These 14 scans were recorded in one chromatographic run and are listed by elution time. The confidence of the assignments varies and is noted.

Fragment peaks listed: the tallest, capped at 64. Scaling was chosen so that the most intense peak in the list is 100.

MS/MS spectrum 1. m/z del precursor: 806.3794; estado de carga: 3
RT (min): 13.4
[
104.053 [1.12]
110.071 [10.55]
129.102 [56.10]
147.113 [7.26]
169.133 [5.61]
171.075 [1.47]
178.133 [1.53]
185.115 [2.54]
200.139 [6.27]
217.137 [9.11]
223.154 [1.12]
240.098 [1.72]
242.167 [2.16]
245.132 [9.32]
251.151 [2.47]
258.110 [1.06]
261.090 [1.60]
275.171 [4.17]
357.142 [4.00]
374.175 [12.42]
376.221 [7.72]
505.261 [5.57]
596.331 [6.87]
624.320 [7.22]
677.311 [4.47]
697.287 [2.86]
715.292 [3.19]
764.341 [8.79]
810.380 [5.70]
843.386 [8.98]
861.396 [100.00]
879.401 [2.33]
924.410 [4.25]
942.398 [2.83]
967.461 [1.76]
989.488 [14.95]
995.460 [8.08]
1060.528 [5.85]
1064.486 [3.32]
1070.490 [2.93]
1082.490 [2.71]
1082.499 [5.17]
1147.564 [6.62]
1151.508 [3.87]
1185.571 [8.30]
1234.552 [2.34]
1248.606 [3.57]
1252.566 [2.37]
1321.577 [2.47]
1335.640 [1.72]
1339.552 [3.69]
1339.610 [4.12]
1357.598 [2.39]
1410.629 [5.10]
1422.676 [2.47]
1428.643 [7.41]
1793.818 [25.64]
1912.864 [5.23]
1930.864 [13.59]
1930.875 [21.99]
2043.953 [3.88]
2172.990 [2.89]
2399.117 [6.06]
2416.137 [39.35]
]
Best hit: LMELHGEGGASSTSAKPSGDETGAK - very strong, 99%
Bonds covered: 18 of 24
Neutral mass: 2416.116 Da
Labelled peaks: M immonium = 104.053, H immonium = 110.071, y_1-H2O = 129.102, y_1 = 147.113, y_2-H2O = 200.139, a_2 = 217.137, int. LH-CO = 223.154, b_2 = 245.132, int. LH = 251.151, int. ME = 261.090, y_3 = 275.171, int. PSGD = 357.142, b_3 = 374.175, y_4 = 376.221, y_5 = 505.261, b_5 = 624.320, y_7 = 677.311, y_8 = 764.341, b_7 = 810.380, y_9-H2O = 843.386, y_9 = 861.396, a_10 = 967.461, y_10 = 989.488, b_10 = 995.460, y_11 = 1060.528, b_11-H2O = 1064.486, b_11 = 1082.490, y_12 = 1147.564, b_12-H2O = 1151.508, y_13 = 1248.606, b_13-H2O = 1252.566, y_14 = 1335.640, b_14 = 1357.598, b_15-H2O = 1410.629, y_15 = 1422.676, b_15 = 1428.643, y_20 = 1793.818, b_20 = 1912.864, y_21 = 1930.875, y_22 = 2043.953, y_23 = 2172.990

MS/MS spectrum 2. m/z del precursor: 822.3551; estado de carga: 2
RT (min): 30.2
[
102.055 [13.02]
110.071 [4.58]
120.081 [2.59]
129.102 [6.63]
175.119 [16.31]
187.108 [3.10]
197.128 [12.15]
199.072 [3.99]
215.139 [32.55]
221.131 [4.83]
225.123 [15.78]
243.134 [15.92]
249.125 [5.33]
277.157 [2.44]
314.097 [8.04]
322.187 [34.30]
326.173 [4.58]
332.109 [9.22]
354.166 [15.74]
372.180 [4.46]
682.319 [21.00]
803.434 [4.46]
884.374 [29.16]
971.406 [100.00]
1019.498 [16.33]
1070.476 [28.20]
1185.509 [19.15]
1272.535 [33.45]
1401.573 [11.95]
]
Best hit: ELESDVSSDTSGDFR - very strong, 99%
Bonds covered: 9 of 14
Neutral mass: 1642.696 Da
Labelled peaks: a_1 = 102.055, F immonium = 120.081, y_1 = 175.119, int. VS = 187.108, a_2 = 215.139, b_2-H2O = 225.123, b_2 = 243.134, int. ESD-H2O = 314.097, y_2 = 322.187, int. ESD = 332.109, b_3-H2O = 354.166, b_3 = 372.180, y_6 = 682.319, y_8 = 884.374, y_9 = 971.406, y_10 = 1070.476, y_11 = 1185.509, y_12 = 1272.535, y_13 = 1401.573

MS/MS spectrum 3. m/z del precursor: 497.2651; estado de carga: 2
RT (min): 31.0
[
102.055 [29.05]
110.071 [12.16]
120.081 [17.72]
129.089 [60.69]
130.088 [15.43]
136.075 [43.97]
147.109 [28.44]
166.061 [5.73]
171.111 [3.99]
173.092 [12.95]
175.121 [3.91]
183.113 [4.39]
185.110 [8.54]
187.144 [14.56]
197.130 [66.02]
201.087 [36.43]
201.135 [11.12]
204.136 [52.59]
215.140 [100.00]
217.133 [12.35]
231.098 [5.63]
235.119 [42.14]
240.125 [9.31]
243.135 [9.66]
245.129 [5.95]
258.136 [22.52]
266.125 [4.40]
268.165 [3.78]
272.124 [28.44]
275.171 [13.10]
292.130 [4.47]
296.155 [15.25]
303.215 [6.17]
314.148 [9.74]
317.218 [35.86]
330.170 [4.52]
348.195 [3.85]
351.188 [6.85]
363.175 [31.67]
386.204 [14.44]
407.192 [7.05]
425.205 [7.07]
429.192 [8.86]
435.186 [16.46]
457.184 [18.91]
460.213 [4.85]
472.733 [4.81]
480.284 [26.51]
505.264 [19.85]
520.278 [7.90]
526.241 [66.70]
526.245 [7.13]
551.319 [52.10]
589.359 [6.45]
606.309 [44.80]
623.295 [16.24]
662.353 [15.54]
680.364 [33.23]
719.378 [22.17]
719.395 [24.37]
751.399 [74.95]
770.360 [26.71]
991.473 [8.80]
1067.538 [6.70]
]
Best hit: EIAEAYLGK - strong, 95%
Bonds covered: 6 of 8
Neutral mass: 992.516 Da
Labelled peaks: a_1 = 102.055, y_1-NH3 = 130.088, Y immonium = 136.075, y_2 = 204.136, a_2 = 215.140, b_2 = 243.135, int. AEA = 272.124, y_3 = 317.218, int. AYL = 348.195, b_4-H2O = 425.205, int. AEAY = 435.186, y_4 = 480.284, y_5 = 551.319, y_6-H2O = 662.353, y_6 = 680.364, y_7 = 751.399
Likely interfering peptide: PHQYPFLTTEQK (3+), giving b_2 = 235.119, y_2 = 275.171, y_4 = 505.264, b_4 = 526.245, y_5 = 606.309, b_5 = 623.295, y_6 = 719.395, b_6 = 770.360

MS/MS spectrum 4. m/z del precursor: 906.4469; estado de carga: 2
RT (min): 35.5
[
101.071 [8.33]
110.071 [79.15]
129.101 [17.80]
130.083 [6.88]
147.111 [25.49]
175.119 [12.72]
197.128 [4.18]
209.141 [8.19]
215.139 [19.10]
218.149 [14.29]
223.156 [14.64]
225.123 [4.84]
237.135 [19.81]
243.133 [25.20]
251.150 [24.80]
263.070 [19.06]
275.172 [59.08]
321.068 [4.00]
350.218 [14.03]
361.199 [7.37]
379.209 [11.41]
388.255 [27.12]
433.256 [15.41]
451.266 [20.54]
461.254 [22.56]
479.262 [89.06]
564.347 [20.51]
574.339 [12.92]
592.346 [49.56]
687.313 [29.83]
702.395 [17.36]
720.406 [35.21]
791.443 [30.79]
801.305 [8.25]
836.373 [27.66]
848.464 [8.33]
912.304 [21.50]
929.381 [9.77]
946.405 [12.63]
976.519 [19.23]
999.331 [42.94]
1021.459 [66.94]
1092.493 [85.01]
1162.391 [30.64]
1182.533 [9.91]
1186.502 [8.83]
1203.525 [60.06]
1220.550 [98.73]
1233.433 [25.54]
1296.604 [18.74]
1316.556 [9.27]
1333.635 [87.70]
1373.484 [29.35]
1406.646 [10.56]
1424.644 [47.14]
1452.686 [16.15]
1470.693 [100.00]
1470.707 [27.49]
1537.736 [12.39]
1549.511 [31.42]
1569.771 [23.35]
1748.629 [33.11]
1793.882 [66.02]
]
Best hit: EIVHLQAGQC[+45.9877]GNQIGAK - weak, 50%; EIVHIQAGQC[+45.9877]GNQIGAK - weak, 50%
Neutral mass: 1810.879 Da
Labelled peaks (first sequence): Q immonium = 101.071, H immonium = 110.071, y_1-H2O = 129.101, y_1 = 147.111, int. VH-CO = 209.141, a_2 = 215.139, y_2 = 218.149, int. HL-CO = 223.156, b_2-H2O = 225.123, int. VH = 237.135, b_2 = 243.133, int. HL = 251.150, y_3 = 275.172, int. C[+45.9877]GN = 321.068, int. IVH = 350.218, int. HLQ = 379.209, y_4 = 388.255, a_4 = 451.266, b_4-H2O = 461.254, b_4 = 479.262, a_5 = 564.347, b_5-H2O = 574.339, b_5 = 592.346, b_6-H2O = 702.395, b_6 = 720.406, b_7 = 791.443, y_8 = 836.373, b_8 = 848.464, b_9 = 976.519, y_10 = 1021.459, y_11 = 1092.493, b_11 = 1182.533, y_12-NH3 = 1203.525, y_12 = 1220.550, b_12 = 1296.604, y_13 = 1333.635, b_13-H2O = 1406.646, b_13 = 1424.644, y_14 = 1470.693, b_14 = 1537.736, y_15 = 1569.771

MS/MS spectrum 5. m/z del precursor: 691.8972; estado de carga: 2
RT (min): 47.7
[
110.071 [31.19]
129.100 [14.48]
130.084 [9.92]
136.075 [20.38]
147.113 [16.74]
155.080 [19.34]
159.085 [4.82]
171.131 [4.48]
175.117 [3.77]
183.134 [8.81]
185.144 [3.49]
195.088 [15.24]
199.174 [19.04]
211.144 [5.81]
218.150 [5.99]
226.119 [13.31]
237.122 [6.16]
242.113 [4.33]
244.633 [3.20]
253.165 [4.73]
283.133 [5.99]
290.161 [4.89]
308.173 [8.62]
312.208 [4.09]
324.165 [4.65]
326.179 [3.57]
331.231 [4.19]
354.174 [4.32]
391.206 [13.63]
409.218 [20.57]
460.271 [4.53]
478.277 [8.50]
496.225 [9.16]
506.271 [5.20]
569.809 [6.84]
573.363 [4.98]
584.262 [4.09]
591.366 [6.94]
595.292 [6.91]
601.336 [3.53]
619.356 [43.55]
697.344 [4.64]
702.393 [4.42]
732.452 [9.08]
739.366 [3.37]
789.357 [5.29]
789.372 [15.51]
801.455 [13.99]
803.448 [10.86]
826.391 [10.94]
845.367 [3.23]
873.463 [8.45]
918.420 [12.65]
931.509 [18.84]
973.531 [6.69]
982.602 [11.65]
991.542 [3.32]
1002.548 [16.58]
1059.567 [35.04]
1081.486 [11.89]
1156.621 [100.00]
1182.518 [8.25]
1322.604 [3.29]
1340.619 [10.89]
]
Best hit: LLPGAGATEIELAK - very strong, 99%
Bonds covered: 11 of 13
Neutral mass: 1381.780 Da
Labelled peaks: y_1-NH3 = 130.084, y_1 = 147.113, y_2 = 218.150, int. PGA = 226.119, y_3 = 331.231, int. PGAGA = 354.174, y_4 = 460.271, y_12-H2O++ = 569.809, y_5 = 573.363, y_6 = 702.393, y_7 = 803.448, y_9 = 931.509, y_10 = 1002.548, y_11 = 1059.567, y_12 = 1156.621

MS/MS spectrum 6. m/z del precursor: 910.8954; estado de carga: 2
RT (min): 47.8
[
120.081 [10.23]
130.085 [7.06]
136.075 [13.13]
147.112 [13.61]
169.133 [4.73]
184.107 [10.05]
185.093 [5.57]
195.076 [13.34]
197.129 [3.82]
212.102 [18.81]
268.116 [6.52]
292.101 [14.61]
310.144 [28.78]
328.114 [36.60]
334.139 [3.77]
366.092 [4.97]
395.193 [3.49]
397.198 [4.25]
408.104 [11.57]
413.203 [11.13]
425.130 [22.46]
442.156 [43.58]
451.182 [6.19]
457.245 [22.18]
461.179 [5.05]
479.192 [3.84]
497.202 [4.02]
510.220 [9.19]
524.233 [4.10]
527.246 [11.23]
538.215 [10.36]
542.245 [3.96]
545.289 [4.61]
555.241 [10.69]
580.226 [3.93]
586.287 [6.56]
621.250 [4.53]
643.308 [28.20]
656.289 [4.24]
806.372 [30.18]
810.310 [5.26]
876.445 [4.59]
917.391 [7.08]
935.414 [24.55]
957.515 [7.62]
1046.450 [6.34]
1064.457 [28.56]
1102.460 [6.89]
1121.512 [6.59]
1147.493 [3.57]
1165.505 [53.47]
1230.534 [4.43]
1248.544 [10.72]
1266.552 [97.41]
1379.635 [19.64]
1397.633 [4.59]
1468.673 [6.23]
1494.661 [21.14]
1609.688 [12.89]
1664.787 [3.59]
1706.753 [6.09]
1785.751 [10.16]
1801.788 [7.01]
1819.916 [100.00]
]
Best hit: NPDDITTEEYGEFYK - very strong, 99%
Bonds covered: 13 of 14
Neutral mass: 1819.776 Da
Labelled peaks: F immonium = 120.081, y_1-NH3 = 130.085, Y immonium = 136.075, y_1 = 147.112, a_2 = 184.107, b_2-NH3 = 195.076, b_2 = 212.102, int. PDD = 328.114, int. GEF = 334.139, b_4-NH3 = 425.130, b_4 = 442.156, y_3 = 457.245, int. YGEF = 497.202, a_5 = 527.246, b_5-NH3 = 538.215, int. PDDIT = 542.245, b_5 = 555.241, y_4 = 586.287, y_5 = 643.308, b_6 = 656.289, y_6 = 806.372, y_7 = 935.414, y_8-H2O = 1046.450, y_8 = 1064.457, y_9-H2O = 1147.493, y_9 = 1165.505, y_10-H2O = 1248.544, y_10 = 1266.552, y_11 = 1379.635, y_12 = 1494.661, y_13 = 1609.688, y_14 = 1706.753

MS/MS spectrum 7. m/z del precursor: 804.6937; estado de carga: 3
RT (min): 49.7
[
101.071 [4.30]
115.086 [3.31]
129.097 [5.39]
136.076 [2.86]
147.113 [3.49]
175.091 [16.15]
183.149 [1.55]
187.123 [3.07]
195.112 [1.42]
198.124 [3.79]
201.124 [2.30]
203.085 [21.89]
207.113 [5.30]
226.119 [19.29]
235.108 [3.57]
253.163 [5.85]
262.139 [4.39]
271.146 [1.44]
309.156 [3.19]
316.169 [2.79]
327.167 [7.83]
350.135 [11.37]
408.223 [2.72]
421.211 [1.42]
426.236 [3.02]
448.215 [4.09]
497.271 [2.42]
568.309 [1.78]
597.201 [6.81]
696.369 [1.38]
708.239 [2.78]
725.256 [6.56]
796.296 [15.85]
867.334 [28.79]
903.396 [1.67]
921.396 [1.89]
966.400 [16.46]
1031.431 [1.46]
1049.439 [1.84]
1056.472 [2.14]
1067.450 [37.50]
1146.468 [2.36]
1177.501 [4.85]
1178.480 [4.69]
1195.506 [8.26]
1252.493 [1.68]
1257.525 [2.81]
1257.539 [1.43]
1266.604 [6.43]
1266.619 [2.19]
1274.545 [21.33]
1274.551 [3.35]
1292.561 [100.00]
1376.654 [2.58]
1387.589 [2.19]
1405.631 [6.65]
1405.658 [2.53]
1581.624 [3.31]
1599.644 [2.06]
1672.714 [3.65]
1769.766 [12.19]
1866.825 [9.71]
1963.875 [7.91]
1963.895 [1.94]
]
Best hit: SFDVPPPPMDSDHDYYTTISK - strong, 90%
Bonds covered: 7 of 20
Neutral mass: 2411.059 Da
Labelled peaks: Y immonium = 136.076, y_1 = 147.113, a_2 = 207.113, b_2 = 235.108, b_3 = 350.135, y_14 = 1672.714, y_15 = 1769.766, y_16 = 1866.825, y_17 = 1963.875

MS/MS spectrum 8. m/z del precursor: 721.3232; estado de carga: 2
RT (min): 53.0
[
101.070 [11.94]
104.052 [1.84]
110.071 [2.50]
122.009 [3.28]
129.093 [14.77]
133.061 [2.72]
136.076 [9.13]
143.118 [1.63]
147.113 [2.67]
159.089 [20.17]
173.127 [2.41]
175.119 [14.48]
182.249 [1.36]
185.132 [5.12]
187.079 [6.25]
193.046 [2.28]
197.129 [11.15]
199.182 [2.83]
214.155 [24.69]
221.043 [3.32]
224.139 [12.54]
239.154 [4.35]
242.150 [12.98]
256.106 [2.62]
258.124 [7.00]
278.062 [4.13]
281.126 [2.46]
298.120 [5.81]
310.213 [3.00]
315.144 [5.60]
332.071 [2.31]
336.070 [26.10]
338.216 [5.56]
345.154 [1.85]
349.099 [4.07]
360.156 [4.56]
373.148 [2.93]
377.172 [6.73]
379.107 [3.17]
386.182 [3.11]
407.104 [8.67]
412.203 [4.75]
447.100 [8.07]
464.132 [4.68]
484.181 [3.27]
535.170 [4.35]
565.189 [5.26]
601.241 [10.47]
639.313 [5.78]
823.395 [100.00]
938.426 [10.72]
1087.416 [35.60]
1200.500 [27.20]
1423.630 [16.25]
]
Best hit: QLIC[+45.9877]DPSYVSDR - very strong, 99%
Bonds covered: 7 of 11
Neutral mass: 1440.632 Da
Labelled peaks: a_1 = 101.070, Y immonium = 136.076, y_1 = 175.119, a_2 = 214.155, b_2-H2O = 224.139, b_2 = 242.150, y_3-NH3 = 360.156, y_3 = 377.172, y_7++ = 412.203, b_5-H2O = 601.241, y_5 = 639.313, y_7 = 823.395, y_8 = 938.426, y_9 = 1087.416, y_10 = 1200.500

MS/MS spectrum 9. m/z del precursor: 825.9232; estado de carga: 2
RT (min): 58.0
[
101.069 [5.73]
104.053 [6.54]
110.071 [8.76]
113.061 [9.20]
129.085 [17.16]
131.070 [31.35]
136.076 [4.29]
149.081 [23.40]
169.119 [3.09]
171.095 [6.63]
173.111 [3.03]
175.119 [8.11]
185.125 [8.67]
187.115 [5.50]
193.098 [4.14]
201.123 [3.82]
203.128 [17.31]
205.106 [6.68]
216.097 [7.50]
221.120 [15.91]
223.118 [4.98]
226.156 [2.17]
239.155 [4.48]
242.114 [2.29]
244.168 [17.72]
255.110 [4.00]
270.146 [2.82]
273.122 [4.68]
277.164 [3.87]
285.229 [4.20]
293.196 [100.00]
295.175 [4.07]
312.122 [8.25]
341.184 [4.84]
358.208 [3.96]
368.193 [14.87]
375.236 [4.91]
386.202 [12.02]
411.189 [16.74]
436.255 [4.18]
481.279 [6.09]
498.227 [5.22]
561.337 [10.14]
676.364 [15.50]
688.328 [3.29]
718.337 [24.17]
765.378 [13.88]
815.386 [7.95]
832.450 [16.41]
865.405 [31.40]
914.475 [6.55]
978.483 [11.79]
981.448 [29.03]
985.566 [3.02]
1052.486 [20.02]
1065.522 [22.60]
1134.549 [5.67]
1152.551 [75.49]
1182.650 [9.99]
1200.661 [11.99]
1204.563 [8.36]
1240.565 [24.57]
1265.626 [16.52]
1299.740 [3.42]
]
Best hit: LGNTISSLFGGGSSEPK - strong, 90%
Bonds covered: 7 of 16
Neutral mass: 1649.832 Da
Labelled peaks: y_2-H2O = 226.156, y_2 = 244.168, a_4 = 358.208, b_4-H2O = 368.193, b_4 = 386.202, b_5-H2O = 481.279, y_8 = 718.337, y_9 = 865.405, y_10 = 978.483, y_11 = 1065.522, y_12-H2O = 1134.549, y_12 = 1152.551, y_13 = 1265.626

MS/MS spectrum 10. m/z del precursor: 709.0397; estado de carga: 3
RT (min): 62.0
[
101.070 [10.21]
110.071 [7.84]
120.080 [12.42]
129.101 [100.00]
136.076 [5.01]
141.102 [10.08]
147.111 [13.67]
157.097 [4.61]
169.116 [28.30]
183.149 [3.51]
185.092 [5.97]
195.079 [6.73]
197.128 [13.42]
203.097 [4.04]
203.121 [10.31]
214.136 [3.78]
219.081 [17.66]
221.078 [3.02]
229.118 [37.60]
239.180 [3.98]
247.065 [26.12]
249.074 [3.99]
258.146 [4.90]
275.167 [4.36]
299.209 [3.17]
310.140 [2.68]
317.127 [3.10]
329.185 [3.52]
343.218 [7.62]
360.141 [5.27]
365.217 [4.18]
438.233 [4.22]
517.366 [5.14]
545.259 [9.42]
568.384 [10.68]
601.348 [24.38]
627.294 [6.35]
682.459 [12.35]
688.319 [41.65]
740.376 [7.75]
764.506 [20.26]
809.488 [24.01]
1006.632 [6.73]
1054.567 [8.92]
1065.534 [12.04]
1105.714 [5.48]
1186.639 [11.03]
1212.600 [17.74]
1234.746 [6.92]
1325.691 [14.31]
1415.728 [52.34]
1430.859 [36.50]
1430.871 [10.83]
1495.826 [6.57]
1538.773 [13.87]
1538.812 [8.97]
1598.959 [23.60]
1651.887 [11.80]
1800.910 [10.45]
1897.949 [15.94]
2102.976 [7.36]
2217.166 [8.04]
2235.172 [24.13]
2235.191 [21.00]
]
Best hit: VKPC[+45.9877]IGGVIFFHETLYQK - very strong, 99%
Bonds covered: 10 of 17
Neutral mass: 2124.097 Da
Labelled peaks: Q immonium = 101.070, H immonium = 110.071, F immonium = 120.080, y_1-H2O = 129.101, Y immonium = 136.076, y_1 = 147.111, y_2-NH3 = 258.146, y_2 = 275.167, y_3 = 438.233, b_6-NH3 = 627.294, y_8 = 1065.534, y_9 = 1212.600, y_10 = 1325.691, y_13 = 1538.812, y_14 = 1651.887, y_15 = 1800.910, y_16 = 1897.949

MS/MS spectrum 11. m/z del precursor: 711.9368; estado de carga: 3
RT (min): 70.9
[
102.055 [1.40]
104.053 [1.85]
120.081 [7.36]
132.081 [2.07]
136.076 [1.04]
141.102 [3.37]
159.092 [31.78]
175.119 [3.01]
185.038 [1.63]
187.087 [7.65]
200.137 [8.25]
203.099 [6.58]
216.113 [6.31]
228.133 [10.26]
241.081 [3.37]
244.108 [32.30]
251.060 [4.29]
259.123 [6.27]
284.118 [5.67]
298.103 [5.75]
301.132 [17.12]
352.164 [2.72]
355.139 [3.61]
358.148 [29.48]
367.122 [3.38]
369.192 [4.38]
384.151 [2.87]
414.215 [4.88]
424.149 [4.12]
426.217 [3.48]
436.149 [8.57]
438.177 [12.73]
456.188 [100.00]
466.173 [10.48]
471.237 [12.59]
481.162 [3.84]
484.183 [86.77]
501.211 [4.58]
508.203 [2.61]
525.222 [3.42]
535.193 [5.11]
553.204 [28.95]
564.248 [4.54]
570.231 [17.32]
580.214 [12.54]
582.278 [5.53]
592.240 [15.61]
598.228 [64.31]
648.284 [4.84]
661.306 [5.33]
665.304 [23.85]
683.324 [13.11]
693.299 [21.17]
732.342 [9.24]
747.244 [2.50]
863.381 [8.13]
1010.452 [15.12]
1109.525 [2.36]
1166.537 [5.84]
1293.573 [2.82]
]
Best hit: EC[+45.9877]PADEC[+45.9877]GAGVFMASHFDR - strong, 90%
Bonds covered: 7 of 18
Neutral mass: 2132.789 Da
Labelled peaks: a_1 = 102.055, M immonium = 104.053, F immonium = 120.081, y_1 = 175.119, y_5 = 661.306, y_6 = 732.342, y_7 = 863.381, y_8 = 1010.452, y_9 = 1109.525, y_10 = 1166.537

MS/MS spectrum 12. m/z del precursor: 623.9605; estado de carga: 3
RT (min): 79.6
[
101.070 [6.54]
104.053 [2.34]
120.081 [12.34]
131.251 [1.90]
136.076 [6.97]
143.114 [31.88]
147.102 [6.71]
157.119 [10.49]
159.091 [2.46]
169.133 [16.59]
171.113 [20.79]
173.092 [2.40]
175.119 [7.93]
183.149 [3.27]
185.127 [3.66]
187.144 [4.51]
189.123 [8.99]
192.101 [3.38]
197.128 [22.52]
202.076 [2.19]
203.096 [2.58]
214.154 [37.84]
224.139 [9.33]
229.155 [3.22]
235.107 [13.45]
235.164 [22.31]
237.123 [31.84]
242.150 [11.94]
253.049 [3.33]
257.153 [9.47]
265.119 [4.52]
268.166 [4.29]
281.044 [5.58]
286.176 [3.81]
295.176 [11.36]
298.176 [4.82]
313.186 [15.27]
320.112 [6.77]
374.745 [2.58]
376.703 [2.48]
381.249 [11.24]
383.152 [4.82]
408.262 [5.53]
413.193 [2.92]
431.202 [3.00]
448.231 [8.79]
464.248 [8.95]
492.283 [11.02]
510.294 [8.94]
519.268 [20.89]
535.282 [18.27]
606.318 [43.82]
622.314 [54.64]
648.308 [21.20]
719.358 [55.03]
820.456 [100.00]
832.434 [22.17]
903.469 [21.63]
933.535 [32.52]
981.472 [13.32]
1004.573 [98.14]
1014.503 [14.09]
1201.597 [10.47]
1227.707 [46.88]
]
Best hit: AVC[+45.9877]MLSNTTAIAEAWSR - very strong, 99%
Bonds covered: 9 of 16
Neutral mass: 1868.860 Da
Labelled peaks: M immonium = 104.053, W immonium = 159.091, b_2 = 171.113, y_1 = 175.119, b_3 = 320.112, y_3-NH3 = 431.202, y_3 = 448.231, y_4 = 519.268, y_5 = 648.308, y_6 = 719.358, y_7 = 832.434, y_8 = 903.469, y_11-H2O = 1201.597
Likely interfering peptide: QIAITLAATSTR (2+), giving b_2 = 242.150, b_3 = 313.186, y_4 = 464.248, y_5 = 535.282, y_6 = 606.318, y_8 = 820.456, y_9 = 933.535, y_10 = 1004.573

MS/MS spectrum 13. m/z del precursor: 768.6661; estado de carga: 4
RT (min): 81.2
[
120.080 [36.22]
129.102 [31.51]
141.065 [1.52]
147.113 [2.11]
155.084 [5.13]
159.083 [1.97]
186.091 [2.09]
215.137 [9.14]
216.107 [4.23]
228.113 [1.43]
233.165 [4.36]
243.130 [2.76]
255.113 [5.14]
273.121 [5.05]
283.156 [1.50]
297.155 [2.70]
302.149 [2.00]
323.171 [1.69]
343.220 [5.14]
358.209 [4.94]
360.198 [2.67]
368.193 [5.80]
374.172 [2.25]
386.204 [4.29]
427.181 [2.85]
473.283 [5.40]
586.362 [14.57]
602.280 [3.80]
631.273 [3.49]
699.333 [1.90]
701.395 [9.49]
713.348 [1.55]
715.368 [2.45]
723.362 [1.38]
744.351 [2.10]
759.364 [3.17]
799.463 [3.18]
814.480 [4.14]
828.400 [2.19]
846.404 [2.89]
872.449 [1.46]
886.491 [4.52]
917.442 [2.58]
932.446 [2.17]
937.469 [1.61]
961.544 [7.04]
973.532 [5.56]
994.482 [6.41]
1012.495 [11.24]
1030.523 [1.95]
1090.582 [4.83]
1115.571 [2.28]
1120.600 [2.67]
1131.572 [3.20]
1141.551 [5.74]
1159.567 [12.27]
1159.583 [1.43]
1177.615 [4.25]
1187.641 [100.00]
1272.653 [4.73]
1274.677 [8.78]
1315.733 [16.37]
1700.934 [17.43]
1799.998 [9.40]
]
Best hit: ELASKPDVDGFLVGGASLKPEFIDIINAR - very strong, 99%
Bonds covered: 14 of 28
Neutral mass: 3070.635 Da
Labelled peaks: F immonium = 120.080, a_2 = 215.137, b_2 = 243.130, int. GGAS = 273.121, y_3 = 360.198, int. PEF = 374.172, int. PDVD = 427.181, y_4 = 473.283, y_5 = 586.362, int. PEFID = 602.280, int. PDVDGF = 631.273, y_6 = 701.395, int. PEFIDI = 715.368, b_7-H2O = 723.362, y_7 = 814.480, b_9-H2O = 937.469, y_8 = 961.544, b_10-H2O = 994.482, b_10 = 1012.495, y_9 = 1090.582, b_22-H2O++ = 1120.600, a_11 = 1131.572, b_11-H2O = 1141.551, b_11 = 1159.567, b_23-NH3++ = 1177.615, y_10 = 1187.641, b_12 = 1272.653, y_11 = 1315.733, y_16 = 1700.934, y_17 = 1799.998

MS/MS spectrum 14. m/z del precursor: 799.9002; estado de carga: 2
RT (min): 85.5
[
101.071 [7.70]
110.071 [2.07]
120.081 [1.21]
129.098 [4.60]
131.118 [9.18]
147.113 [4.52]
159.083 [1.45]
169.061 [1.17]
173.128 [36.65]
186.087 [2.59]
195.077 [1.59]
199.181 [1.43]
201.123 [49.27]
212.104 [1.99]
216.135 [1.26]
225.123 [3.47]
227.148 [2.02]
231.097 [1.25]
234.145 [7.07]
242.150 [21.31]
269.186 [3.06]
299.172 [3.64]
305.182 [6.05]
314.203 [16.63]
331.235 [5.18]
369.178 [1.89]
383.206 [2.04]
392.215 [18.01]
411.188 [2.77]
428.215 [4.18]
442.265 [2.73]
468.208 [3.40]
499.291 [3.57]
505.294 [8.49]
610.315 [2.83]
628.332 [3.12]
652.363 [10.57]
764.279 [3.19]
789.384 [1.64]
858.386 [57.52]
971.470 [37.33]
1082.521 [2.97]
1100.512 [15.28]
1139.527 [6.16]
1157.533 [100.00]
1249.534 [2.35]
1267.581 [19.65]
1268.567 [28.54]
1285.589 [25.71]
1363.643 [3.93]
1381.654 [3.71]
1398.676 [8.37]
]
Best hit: SLLQGELGC[+45.9877]FLSASK - very strong, 99%
Bonds covered: 12 of 14
Neutral mass: 1597.786 Da
Labelled peaks: Q immonium = 101.071, F immonium = 120.081, y_1 = 147.113, a_2 = 173.128, int. QG = 186.087, b_2 = 201.123, y_2-H2O = 216.135, y_2 = 234.145, int. LQ = 242.150, int. LQG = 299.172, y_3 = 305.182, y_4 = 392.215, int. LQGE = 428.215, b_4 = 442.265, b_5 = 499.291, y_5 = 505.294, b_6-H2O = 610.315, b_6 = 628.332, y_6 = 652.363, y_8 = 858.386, y_9 = 971.470, y_10 = 1100.512, y_11-H2O = 1139.527, y_11 = 1157.533, y_12-H2O = 1267.581, y_12-NH3 = 1268.567, y_12 = 1285.589, y_13-NH3 = 1381.654, y_13 = 1398.676

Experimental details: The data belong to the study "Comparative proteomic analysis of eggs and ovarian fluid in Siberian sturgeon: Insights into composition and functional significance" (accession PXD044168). In terms of species, the sample is from Acipenser baerii. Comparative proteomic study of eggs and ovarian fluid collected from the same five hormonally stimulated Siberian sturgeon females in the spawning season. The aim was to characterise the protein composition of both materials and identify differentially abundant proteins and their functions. Digest: trypsin. Instrument | Orbitrap Exploris 480.